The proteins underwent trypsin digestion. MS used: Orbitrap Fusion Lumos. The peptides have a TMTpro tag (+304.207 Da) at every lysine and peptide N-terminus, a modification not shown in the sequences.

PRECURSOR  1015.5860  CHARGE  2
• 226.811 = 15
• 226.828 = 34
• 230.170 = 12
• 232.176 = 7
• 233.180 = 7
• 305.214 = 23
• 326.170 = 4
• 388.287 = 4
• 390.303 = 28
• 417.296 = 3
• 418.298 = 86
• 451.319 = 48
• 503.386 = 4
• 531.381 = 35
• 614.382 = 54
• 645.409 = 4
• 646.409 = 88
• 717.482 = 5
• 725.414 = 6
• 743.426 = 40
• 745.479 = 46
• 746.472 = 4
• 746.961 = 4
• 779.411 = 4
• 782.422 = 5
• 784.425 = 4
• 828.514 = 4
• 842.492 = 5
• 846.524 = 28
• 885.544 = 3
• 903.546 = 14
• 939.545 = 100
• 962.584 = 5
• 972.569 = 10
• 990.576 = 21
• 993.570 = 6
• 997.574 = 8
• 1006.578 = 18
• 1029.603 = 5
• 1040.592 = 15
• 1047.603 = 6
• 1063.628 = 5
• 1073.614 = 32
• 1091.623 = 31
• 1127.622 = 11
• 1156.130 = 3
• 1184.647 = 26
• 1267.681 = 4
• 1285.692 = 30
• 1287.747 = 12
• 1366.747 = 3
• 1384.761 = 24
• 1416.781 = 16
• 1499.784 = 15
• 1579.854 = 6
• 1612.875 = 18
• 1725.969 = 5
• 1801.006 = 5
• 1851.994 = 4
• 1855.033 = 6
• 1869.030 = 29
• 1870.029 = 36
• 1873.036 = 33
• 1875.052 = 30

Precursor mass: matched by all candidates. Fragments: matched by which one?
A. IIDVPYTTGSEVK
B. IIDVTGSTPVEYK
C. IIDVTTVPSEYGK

Selected: B, IIDVTGSTPVEYK. For the b and y ions, the match counts are 10 for A, 23 for B and 12 for C.

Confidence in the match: confident
Ions assigned: 939.545 (y5), 646.409 (b3), 418.298 (b1), 614.382 (y2), 451.319 (y1), 745.479 (b4), 743.426 (y3), 531.381 (b2), 1073.614 (b8-H2O), 1091.623 (b8), 1285.692 (y9), 846.524 (b5), 390.303 (a1), 1184.647 (y8), 1384.761 (y10), 305.214 (intact tag), 990.576 (b7), 1006.578 (p-H2O++), 1612.875 (y12), 1416.781 (b11), 1040.592 (y6), 1499.784 (y11), 903.546 (b6), 1287.747 (b10), 1127.622 (y7), 972.569 (b7-H2O), 725.414 (y3-H2O), 1579.854 (b12), 717.482 (a4), 842.492 (y4), 962.584 (a7), 1063.628 (a8), 828.514 (b5-H2O), 503.386 (a2), 326.170 (int. PVE), 1267.681 (y9-H2O), 1366.747 (y10-H2O)